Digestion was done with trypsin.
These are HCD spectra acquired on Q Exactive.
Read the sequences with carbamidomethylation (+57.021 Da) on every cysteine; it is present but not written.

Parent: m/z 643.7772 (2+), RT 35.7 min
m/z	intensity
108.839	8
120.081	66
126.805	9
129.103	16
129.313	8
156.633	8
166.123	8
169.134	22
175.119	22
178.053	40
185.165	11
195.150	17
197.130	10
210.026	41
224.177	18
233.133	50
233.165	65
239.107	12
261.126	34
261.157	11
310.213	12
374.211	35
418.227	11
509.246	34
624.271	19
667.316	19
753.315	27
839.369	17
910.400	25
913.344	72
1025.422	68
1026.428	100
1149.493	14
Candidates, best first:
1. M(ox)LLCEDGNYR [very high, 99%]
Modified residues: oxidation on M1 | Chemical formula: C52H83N15O19S2 | Precursor error: -2.5 ppm | Matched intensity: 45% | Neutral mass: 1285.540 Da | Stretches of unproven order: M1-L2, G7-Y9
Assigned peaks: 175.12 -> y1 +R, 509.25 -> y4 +GNY, 624.27 -> y5 +D, 753.32 -> y6 +E, 913.34 -> y7 +C, 1026.43 -> y8 +L, 261.13 -> b2 +M(ox)L, 374.21 -> b3 +L, 197.13 -> b2-CH4SO, 310.21 -> b3-CH4SO, 233.13 -> a2